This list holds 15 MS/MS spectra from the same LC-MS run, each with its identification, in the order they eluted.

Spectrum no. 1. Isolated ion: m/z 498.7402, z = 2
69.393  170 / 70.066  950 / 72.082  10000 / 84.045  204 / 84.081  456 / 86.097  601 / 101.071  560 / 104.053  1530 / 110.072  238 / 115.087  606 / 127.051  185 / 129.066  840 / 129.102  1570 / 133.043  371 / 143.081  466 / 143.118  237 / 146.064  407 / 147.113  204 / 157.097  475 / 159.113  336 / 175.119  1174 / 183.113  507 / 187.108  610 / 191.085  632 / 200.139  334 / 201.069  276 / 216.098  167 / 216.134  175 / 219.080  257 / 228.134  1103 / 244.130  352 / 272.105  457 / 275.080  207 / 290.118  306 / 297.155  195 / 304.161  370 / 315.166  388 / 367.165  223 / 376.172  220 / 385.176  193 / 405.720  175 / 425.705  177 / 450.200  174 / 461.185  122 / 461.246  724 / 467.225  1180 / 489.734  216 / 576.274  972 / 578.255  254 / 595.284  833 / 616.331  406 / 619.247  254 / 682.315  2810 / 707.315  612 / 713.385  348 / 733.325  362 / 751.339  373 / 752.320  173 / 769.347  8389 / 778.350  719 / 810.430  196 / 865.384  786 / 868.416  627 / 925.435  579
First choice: AGVSSQYER (0.99)
Elemental formula: C41H65N13O16; Neutral mass: 995.466 Da
Annotated peaks: 72.082 imm(V), 84.045 imm(E-H2O), 101.071 a2, 129.066 b2, 129.102 int(GV-CO), 157.097 int(GV), 159.113 int(VS-CO), 175.119 y1, 187.108 int(VS), 200.139 a3, 216.098 int(SQ), 228.134 b3, 244.130 int(GVS), 297.155 b4-H2O, 304.161 y2, 315.166 b4, 376.172 y6-H2O²⁺, 385.176 y6²⁺, 425.705 y7-H2O²⁺, 450.200 y3-NH3, 467.225 y3, 489.734 prec-H2O²⁺, 578.255 y4-NH3, 595.284 y4, 682.315 y5, 751.339 y6-H2O, 752.320 y6-NH3, 769.347 y6, 868.416 y7, 925.435 y8

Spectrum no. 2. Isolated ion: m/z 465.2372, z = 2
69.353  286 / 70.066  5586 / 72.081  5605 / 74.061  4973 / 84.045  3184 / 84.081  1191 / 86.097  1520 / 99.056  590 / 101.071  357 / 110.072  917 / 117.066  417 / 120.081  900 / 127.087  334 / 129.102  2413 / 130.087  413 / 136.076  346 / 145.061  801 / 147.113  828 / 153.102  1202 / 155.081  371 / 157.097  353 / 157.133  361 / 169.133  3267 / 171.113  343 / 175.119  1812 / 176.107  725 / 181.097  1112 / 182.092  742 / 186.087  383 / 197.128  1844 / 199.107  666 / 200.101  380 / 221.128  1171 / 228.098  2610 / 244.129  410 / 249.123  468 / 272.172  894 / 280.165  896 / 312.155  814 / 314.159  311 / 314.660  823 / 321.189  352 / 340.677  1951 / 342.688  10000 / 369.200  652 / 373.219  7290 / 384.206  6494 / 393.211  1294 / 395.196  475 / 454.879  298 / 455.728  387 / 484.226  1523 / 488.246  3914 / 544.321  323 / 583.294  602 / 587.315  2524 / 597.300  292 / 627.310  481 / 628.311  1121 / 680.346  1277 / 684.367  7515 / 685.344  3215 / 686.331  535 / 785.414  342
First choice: GSTPVDPTR (0.99)
Elemental formula: C38H64N12O15; Neutral mass: 928.460 Da
Annotated peaks: 70.066 imm(P), 72.081 imm(V), 74.061 imm(T), 117.066 a2, 145.061 b2, 169.133 int(PV-CO), 171.113 int(TP-CO), 175.119 y1, 181.097 int(TP-H2O), 197.128 int(PV), 199.107 int(TP), 228.098 b3-H2O, 312.155 int(PVD), 342.688 y6²⁺, 373.219 y3, 384.206 y7-H2O²⁺, 393.211 y7²⁺, 488.246 y4, 587.315 y5, 684.367 y6, 785.414 y7

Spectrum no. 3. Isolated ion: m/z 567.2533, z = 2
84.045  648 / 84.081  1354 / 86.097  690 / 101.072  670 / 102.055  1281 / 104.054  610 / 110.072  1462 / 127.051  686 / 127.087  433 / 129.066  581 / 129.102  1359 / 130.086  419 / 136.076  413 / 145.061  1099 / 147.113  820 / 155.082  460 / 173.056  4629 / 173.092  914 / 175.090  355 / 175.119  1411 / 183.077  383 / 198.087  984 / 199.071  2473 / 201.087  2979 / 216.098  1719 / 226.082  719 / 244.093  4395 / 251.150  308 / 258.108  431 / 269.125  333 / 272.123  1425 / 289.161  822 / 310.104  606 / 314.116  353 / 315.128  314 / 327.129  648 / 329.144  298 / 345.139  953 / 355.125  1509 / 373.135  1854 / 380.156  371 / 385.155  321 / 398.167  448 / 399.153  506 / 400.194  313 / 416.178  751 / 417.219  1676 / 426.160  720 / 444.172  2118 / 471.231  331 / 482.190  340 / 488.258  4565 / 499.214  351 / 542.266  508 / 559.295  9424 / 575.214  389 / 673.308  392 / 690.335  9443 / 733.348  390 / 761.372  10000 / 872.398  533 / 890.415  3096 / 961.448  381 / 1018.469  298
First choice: DGAEAMAAQNR (0.99)
Elemental formula: C43H72N16O18S; Neutral mass: 1132.492 Da
Annotated peaks: 84.045 imm(E-H2O), 101.072 imm(Q), 102.055 imm(E), 104.054 imm(M), 129.066 int(GA), 145.061 a2, 173.056 b2, 173.092 int(AE-CO), 175.119 y1, 183.077 int(AE-H2O), 201.087 int(AE), 216.098 a3, 226.082 b3-H2O, 244.093 b3, 258.108 int(GAE), 272.123 int(AEA), 289.161 y2, 329.144 int(GAEA), 345.139 a4, 355.125 b4-H2O, 373.135 b4, 400.194 y3-NH3, 416.178 a5, 417.219 y3, 426.160 b5-H2O, 444.172 b5, 471.231 y4-NH3, 488.258 y4, 542.266 y5-NH3, 559.295 y5, 575.214 b6, 673.308 y6-NH3, 690.335 y6, 761.372 y7, 872.398 y8-H2O, 890.415 y8, 961.448 y9, 1018.469 y10

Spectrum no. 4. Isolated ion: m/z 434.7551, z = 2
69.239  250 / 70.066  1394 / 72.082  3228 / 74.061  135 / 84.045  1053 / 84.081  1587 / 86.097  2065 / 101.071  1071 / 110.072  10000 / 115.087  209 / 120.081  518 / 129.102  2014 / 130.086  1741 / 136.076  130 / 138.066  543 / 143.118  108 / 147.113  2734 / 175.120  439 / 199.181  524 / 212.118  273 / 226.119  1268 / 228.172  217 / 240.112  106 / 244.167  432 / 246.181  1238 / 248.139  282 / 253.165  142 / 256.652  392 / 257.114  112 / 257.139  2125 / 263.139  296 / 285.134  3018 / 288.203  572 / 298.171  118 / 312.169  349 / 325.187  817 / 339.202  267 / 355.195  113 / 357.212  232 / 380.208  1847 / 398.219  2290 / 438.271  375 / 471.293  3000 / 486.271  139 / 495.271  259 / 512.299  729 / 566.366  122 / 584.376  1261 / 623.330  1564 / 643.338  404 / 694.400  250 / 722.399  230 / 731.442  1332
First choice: HFLPQVK (0.99)
Elemental formula: C42H65N11O9; Neutral mass: 867.496 Da
Annotated peaks: 70.066 imm(P), 72.082 imm(V), 84.045 imm(Q-NH3), 84.081 imm(K-NH3), 86.097 imm(L/I), 101.071 imm(Q), 110.072 imm(H), 120.081 imm(F), 129.102 y1-H2O, 130.086 y1-NH3, 147.113 y1, 226.119 int(PQ), 228.172 y2-H2O, 246.181 y2, 248.139 b4²⁺, 257.139 a2, 285.134 b2, 312.169 b5²⁺, 325.187 int(PQV), 339.202 int(LPQ), 357.212 y3-NH3, 380.208 b3-H2O, 398.219 b3, 438.271 int(LPQV), 471.293 y4, 486.271 int(FLPQ), 495.271 b4, 584.376 y5, 623.330 b5, 694.400 a6, 722.399 b6, 731.442 y6

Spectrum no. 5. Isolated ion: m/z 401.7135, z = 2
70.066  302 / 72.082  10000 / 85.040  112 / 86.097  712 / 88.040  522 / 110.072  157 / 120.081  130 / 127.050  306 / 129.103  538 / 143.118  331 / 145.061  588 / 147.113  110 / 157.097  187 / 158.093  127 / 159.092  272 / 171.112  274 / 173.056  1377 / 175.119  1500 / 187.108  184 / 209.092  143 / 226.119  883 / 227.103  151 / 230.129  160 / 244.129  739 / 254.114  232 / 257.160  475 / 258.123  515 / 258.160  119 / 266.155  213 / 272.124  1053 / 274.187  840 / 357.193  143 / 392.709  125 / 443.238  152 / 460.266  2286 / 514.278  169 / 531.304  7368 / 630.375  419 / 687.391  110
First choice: DGVAWVR (0.99)
Elemental formula: C36H55N11O10; Neutral mass: 801.412 Da
Annotated peaks: 72.082 imm(V), 88.040 a1, 129.103 int(GV-CO), 143.118 int(VA-CO), 145.061 a2, 157.097 int(GV), 158.093 y1-NH3, 159.092 imm(W), 171.112 int(VA), 173.056 b2, 175.119 y1, 230.129 int(AW-CO), 244.129 a3, 254.114 b3-H2O, 257.160 y2-NH3, 258.123 int(AW), 266.155 y4²⁺, 272.124 b3, 274.187 y2, 357.193 int(VAW), 392.709 prec-H2O²⁺, 443.238 y3-NH3, 460.266 y3, 514.278 y4-NH3, 531.304 y4, 630.375 y5, 687.391 y6

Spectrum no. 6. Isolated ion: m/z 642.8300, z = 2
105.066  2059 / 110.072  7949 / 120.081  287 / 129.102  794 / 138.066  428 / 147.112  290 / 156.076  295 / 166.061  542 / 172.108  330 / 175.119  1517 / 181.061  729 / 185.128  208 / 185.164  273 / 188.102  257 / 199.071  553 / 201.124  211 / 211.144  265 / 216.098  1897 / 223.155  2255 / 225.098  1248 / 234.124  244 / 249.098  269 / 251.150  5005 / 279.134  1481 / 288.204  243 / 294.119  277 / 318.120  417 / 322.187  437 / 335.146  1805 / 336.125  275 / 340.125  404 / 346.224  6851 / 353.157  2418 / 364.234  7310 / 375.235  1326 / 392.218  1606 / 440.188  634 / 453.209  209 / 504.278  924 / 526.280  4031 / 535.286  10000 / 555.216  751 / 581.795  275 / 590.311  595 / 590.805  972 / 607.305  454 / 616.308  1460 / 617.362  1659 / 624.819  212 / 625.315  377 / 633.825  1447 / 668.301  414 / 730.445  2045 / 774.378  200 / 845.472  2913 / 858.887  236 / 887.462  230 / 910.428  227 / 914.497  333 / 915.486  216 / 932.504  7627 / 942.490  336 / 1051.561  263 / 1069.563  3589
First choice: SQHSDILESIR (0.99)
Elemental formula: C53H89N17O20; Neutral mass: 1283.645 Da
Annotated peaks: 110.072 imm(H), 175.119 y1, 188.102 a2, 199.071 b2-NH3, 201.124 int(SI), 216.098 b2, 225.098 int(HS), 288.204 y2, 335.146 b3-H2O, 340.125 int(HSD), 353.157 b3, 375.235 y3, 440.188 b4, 453.209 int(HSDI), 504.278 y4, 526.280 y9-H2O²⁺, 535.286 y9²⁺, 555.216 b5, 590.311 y10-H2O²⁺, 590.805 y10-NH3²⁺, 617.362 y5, 633.825 prec-H2O²⁺, 668.301 b6, 730.445 y6, 845.472 y7, 910.428 b8, 914.497 y8-H2O, 915.486 y8-NH3, 932.504 y8, 1051.561 y9-H2O, 1069.563 y9

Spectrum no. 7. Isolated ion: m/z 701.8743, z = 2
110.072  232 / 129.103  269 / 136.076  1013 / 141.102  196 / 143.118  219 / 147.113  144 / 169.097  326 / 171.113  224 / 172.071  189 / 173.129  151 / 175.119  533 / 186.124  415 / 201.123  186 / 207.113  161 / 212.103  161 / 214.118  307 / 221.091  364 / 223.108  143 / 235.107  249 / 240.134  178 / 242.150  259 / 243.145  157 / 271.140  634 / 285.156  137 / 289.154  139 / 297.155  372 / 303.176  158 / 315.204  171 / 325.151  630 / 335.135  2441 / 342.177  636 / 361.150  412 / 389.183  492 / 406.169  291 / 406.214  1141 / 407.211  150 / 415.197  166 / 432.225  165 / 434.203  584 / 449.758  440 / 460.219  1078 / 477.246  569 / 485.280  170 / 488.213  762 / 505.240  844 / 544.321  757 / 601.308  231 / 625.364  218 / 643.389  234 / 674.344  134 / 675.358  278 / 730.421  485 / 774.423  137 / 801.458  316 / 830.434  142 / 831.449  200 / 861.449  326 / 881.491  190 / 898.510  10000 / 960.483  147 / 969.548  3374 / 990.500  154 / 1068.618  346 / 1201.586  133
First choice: YGNVAPASVGAIQR (0.99)
Elemental formula: C61H99N19O19; Neutral mass: 1401.734 Da
Annotated peaks: 136.076 imm(Y), 141.102 int(AP-CO), 143.118 int(VA-CO), 169.097 int(AP), 171.113 int(VA), 172.071 int(GN), 175.119 y1, 186.124 int(NV-CO), 214.118 int(NV), 221.091 b2, 240.134 int(APA), 242.150 int(IQ), 271.140 int(GNV), 285.156 int(NVA), 303.176 y2, 335.135 b3, 342.177 int(GNVA), 434.203 b4, 449.758 y9²⁺, 477.246 a5, 485.280 y10²⁺, 488.213 b5-NH3, 505.240 b5, 544.321 y5, 643.389 y6, 730.421 y7, 801.458 y8, 881.491 y9-NH3, 898.510 y9, 969.548 y10, 1068.618 y11

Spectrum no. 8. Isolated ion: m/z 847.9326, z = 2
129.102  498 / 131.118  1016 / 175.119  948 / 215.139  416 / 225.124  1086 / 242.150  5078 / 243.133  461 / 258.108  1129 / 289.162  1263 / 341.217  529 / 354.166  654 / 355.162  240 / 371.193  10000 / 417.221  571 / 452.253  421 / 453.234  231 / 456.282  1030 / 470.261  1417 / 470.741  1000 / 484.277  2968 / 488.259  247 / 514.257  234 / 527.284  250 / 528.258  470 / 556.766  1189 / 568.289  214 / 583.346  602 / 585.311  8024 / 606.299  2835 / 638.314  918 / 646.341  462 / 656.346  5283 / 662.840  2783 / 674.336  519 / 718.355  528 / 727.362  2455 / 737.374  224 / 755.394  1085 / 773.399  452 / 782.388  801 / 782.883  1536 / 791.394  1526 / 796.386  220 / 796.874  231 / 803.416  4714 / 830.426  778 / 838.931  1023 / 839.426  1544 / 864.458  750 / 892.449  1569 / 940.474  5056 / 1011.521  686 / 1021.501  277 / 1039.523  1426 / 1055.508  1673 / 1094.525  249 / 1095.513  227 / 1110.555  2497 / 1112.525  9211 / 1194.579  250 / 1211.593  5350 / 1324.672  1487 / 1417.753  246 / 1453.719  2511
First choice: IQEIVGDHFAPAQGGR (0.99)
Elemental formula: C74H115N23O23; Neutral mass: 1693.851 Da
Annotated peaks: 175.119 y1, 215.139 int(EI-CO), 225.124 b2-NH3, 242.150 b2, 243.133 int(EI), 258.108 int(QE), 289.162 y3, 354.166 b3-NH3, 371.193 b3, 417.221 y4, 456.282 a4, 470.261 int(QEIV), 470.741 y9²⁺, 484.277 b4, 488.259 y5, 528.258 y10²⁺, 556.766 y11²⁺, 568.289 y6-NH3, 583.346 b5, 585.311 y6, 606.299 y12²⁺, 656.346 y7, 662.840 y13²⁺, 718.355 y14-H2O²⁺, 727.362 y14²⁺, 755.394 b7, 782.388 y15-H2O²⁺, 782.883 y15-NH3²⁺, 791.394 y15²⁺, 803.416 y8, 838.931 prec-H2O²⁺, 839.426 prec-NH3²⁺, 864.458 a8, 892.449 b8, 940.474 y9, 1011.521 a9, 1021.501 b9-H2O, 1039.523 b9, 1055.508 y10, 1110.555 b10, 1112.525 y11, 1211.593 y12, 1324.672 y13, 1453.719 y14

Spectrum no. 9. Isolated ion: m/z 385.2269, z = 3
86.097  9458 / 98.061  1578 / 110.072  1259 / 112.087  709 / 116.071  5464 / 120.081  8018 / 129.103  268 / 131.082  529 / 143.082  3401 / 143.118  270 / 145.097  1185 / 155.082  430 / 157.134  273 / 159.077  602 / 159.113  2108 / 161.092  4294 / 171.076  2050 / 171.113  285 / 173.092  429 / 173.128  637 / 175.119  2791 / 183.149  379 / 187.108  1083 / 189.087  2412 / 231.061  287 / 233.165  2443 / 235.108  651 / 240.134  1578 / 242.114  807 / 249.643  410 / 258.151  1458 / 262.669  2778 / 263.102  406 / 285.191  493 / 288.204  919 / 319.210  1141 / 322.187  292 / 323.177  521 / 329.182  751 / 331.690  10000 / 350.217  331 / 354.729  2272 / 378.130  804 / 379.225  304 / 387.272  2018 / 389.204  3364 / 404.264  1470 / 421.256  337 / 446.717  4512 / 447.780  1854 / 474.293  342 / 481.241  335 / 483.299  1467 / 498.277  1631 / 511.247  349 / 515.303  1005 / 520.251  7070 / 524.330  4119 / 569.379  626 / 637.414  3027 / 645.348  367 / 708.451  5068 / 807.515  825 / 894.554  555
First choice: STASVALHVLR (0.99)
Elemental formula: C50H88N16O15; Neutral mass: 1152.659 Da
Annotated peaks: 86.097 imm(L/I), 110.072 imm(H), 112.087 imm(R-NH3), 131.082 int(AS-CO), 143.118 int(VA-CO), 145.097 int(TA-CO), 155.082 int(TA-H2O), 159.077 int(AS), 159.113 int(SV-CO), 161.092 a2, 171.076 b2-H2O, 171.113 int(VA), 173.092 int(TA), 175.119 y1, 187.108 int(SV), 189.087 b2, 242.114 b3-H2O, 262.669 y4²⁺, 288.204 y2, 319.210 y5²⁺, 322.187 int(ALH), 329.182 int(ASVA), 350.217 int(LHV), 354.729 y6²⁺, 379.225 prec-H2O³⁺, 387.272 y3, 404.264 y7²⁺, 421.256 int(VALH), 447.780 y8²⁺, 474.293 y9-H2O²⁺, 483.299 y9²⁺, 524.330 y4, 637.414 y5, 708.451 y6, 807.515 y7, 894.554 y8

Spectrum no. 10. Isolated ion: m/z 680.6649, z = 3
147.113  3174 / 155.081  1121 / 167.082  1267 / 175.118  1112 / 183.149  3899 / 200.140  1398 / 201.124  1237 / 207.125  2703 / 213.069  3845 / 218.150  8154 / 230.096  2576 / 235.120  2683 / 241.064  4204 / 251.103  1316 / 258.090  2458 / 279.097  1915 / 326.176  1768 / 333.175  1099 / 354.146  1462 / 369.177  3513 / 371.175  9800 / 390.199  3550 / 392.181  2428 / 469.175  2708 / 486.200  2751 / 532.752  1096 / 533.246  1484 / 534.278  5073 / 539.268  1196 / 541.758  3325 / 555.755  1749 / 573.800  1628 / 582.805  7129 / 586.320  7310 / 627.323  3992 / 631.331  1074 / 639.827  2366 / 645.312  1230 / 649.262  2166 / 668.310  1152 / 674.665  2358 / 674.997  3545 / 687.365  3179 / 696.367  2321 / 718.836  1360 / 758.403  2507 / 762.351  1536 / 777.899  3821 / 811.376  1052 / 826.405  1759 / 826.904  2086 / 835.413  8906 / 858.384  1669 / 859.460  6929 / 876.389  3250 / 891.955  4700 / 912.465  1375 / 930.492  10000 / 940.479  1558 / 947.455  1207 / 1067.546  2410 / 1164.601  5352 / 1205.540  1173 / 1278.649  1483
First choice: C[Carbamidomethyl]PIDYINPHATATPVGDAK (0.99)
Elemental formula: C89H138N24O29S; Neutral mass: 2038.973 Da
Annotated peaks: 147.113 y1, 200.140 y2-H2O, 201.124 y2-NH3, 207.125 int(PH-CO), 218.150 y2, 230.096 a2, 235.120 int(PH), 251.103 int(DY-CO), 258.090 b2, 279.097 int(DY), 333.175 y3, 369.177 int(PVGD), 371.175 b3, 390.199 y4, 392.181 int(IDY), 486.200 b4, 534.278 y11²⁺, 555.755 b9²⁺, 573.800 y12-H2O²⁺, 582.805 y12²⁺, 586.320 y6, 627.323 y18³⁺, 639.827 y13²⁺, 649.262 b5, 668.310 b12-H2O²⁺, 674.665 prec-H2O³⁺, 674.997 prec-NH3³⁺, 687.365 y7, 696.367 y14²⁺, 718.836 b13-H2O²⁺, 758.403 y8, 762.351 b6, 777.899 y15²⁺, 826.405 y16-H2O²⁺, 826.904 y16-NH3²⁺, 835.413 y16²⁺, 858.384 b7-H2O, 859.460 y9, 876.389 b7, 891.955 y17²⁺, 930.492 y10, 940.479 y18²⁺, 1067.546 y11, 1164.601 y12, 1278.649 y13

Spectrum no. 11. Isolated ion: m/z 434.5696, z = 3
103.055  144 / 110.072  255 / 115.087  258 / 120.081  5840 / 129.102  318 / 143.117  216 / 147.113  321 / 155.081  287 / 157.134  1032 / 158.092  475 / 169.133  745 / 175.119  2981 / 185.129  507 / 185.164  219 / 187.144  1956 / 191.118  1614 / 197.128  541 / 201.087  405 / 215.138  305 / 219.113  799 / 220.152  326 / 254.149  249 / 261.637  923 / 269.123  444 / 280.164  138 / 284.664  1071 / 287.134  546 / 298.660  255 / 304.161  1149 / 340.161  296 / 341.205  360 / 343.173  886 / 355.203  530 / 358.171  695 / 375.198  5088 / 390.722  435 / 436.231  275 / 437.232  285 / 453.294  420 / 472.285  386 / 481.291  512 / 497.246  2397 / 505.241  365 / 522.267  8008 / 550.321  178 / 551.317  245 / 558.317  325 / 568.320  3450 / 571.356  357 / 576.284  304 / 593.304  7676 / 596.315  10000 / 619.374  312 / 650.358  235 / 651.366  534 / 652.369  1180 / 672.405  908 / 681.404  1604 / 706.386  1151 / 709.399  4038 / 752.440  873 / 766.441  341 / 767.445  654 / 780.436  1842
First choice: DARPGVLAFAER (0.99)
Elemental formula: C57H92N18O17; Neutral mass: 1300.687 Da
Annotated peaks: 120.081 imm(F), 155.081 int(PG), 157.134 int(LA-CO), 158.092 y1-NH3, 175.119 y1, 185.129 int(LA), 191.118 int(AF-CO), 201.087 int(AE), 219.113 int(AF), 254.149 int(PGV), 261.637 y4²⁺, 287.134 y2-NH3, 298.660 b6²⁺, 304.161 y2, 343.173 b3, 355.203 b7²⁺, 358.171 y3-NH3, 375.198 y3, 390.722 b8²⁺, 497.246 b5, 505.241 y4-NH3, 522.267 y4, 558.317 y10²⁺, 568.320 a6, 593.304 y5, 596.315 b6, 681.404 a7, 706.386 y6, 709.399 b7, 752.440 a8, 780.436 b8

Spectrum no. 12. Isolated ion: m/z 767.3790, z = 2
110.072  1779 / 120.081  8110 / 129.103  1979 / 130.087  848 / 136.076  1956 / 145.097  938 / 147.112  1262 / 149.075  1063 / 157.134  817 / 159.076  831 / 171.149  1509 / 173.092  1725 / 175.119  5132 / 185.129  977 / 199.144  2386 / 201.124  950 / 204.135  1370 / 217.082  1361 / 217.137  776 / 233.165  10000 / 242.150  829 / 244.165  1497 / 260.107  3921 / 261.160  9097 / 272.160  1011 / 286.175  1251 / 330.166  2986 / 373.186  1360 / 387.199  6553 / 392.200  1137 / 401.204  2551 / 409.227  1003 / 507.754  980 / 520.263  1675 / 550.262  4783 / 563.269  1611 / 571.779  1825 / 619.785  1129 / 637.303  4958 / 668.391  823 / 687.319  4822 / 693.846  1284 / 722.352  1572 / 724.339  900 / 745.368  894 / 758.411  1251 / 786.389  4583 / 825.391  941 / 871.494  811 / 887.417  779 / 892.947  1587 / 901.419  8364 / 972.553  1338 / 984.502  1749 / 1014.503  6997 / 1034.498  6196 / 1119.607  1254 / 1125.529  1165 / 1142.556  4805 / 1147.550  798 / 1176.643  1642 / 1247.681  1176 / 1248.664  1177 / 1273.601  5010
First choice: FLMQIDVHYPDR (0.99)
Elemental formula: C70H104N18O19S; Neutral mass: 1532.743 Da
Annotated peaks: 110.072 imm(H), 120.081 imm(F), 136.076 imm(Y), 175.119 y1, 233.165 a2, 242.150 int(QI), 260.107 int(MQ), 261.160 b2, 387.199 y3, 392.200 b3, 507.754 y8²⁺, 520.263 b4, 550.262 y4, 563.269 y9-NH3²⁺, 571.779 y9²⁺, 637.303 y10²⁺, 687.319 y5, 693.846 y11²⁺, 786.389 y6, 901.419 y7, 984.502 b8, 1014.503 y8, 1125.529 y9-NH3, 1142.556 y9, 1147.550 b9, 1273.601 y10

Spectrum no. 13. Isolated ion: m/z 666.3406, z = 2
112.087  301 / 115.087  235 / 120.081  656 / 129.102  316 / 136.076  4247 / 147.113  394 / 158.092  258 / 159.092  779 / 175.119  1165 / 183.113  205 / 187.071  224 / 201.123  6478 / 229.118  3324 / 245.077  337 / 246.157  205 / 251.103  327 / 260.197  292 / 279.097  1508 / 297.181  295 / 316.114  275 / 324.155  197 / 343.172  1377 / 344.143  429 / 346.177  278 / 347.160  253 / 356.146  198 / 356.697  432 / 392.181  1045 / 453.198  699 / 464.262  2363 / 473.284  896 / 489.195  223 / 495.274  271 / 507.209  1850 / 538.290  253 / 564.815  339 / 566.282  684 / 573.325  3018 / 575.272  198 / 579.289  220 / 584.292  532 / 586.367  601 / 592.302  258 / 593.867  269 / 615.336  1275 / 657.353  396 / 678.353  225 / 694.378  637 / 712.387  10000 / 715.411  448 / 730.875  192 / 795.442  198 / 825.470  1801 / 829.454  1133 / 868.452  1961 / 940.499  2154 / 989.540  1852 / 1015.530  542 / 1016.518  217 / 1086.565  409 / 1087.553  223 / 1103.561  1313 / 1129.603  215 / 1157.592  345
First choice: DLYDLPPEELK (0.99)
Elemental formula: C61H94N12O21; Neutral mass: 1330.667 Da
Annotated peaks: 129.102 y1-H2O, 136.076 imm(Y), 147.113 y1, 201.123 a2, 229.118 b2, 251.103 int(YD-CO), 260.197 y2, 279.097 int(YD), 324.155 int(PPE), 356.146 int(PEE), 356.697 y6²⁺, 392.181 b3, 453.198 int(PPEE), 489.195 b4-H2O, 507.209 b4, 566.282 int(PPEEL), 615.336 y5, 694.378 y6-H2O, 712.387 y6, 825.470 y7, 940.499 y8, 1103.561 y9

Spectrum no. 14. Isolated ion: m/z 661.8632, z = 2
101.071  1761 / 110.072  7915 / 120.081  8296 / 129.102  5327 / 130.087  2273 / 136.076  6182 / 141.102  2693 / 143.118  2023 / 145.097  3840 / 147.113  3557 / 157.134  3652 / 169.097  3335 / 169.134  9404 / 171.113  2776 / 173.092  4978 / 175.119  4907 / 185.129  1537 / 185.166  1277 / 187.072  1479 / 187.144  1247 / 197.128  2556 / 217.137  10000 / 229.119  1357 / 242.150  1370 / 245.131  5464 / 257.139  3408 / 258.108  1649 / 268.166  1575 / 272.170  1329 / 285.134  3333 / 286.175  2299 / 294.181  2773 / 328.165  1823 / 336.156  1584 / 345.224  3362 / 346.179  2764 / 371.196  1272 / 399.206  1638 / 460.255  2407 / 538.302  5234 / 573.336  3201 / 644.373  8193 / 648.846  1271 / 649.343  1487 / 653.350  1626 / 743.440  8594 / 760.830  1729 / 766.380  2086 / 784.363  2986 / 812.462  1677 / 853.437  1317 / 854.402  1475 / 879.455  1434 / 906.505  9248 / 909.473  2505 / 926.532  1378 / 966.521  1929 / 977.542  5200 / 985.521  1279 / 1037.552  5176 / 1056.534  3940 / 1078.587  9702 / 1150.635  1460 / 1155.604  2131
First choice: LMTAYVALDAVR (0.90)
Elemental formula: C59H99N15O17S; Neutral mass: 1321.712 Da
Annotated peaks: 136.076 imm(Y), 175.119 y1, 217.137 a2, 245.131 b2, 328.165 b3-H2O, 336.156 int(TAY), 345.224 y3, 346.179 b3, 399.206 b4-H2O, 460.255 y4, 573.336 y5, 644.373 y6, 653.350 prec-NH3²⁺, 743.440 y7, 906.505 y8, 977.542 y9, 1078.587 y10
Further peaks fit a co-eluting peptide: APVFSVDNFTVK, 2+, precursor 662.35. Ions: 147.113 y1, 169.097 b2, 268.166 b3, 909.473 y8, 1056.534 y9, 1155.604 y10

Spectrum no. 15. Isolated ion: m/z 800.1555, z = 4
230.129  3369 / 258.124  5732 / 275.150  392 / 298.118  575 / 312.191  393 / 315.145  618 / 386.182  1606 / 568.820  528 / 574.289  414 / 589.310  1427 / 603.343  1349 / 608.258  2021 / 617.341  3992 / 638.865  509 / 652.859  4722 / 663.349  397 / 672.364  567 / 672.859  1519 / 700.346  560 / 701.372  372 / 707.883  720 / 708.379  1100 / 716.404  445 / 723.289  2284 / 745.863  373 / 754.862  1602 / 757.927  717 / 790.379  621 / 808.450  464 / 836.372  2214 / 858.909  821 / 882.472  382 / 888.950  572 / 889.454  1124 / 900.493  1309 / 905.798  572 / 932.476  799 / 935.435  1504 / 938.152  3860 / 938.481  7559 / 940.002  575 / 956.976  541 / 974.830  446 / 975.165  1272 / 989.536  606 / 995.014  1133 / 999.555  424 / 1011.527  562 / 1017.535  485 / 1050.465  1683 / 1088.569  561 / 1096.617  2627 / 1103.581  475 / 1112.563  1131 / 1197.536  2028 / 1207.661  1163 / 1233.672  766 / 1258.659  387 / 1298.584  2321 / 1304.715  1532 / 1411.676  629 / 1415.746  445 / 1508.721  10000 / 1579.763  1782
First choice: AWQPPSGLHPTLPVHAPLTFDVIDC[Carbamidomethyl]WSR (0.99)
Elemental formula: C148H217N39O39S; Neutral mass: 3196.593 Da
Annotated peaks: 230.129 a2, 258.124 b2, 312.191 int(PTL), 315.145 int(WQ), 386.182 b3, 574.289 int(PLTFD), 589.310 int(PPSGLH), 608.258 y4, 723.289 y5, 745.863 y12-H2O²⁺, 754.862 y12²⁺, 790.379 y13²⁺, 836.372 y6, 858.909 y14²⁺, 905.798 y24³⁺, 935.435 y7, 938.152 y25³⁺, 938.481 y25³⁺ M+1, 956.976 y16²⁺, 1050.465 y8, 1112.563 y19²⁺, 1197.536 y9, 1298.584 y10, 1411.676 y11, 1508.721 y12, 1579.763 y13

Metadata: The sample is from Methylocystis hydrogenophila. Sample details: strain: SC2; material: cells. Peptides were produced with trypsin as the protease. Instrument | Q Exactive.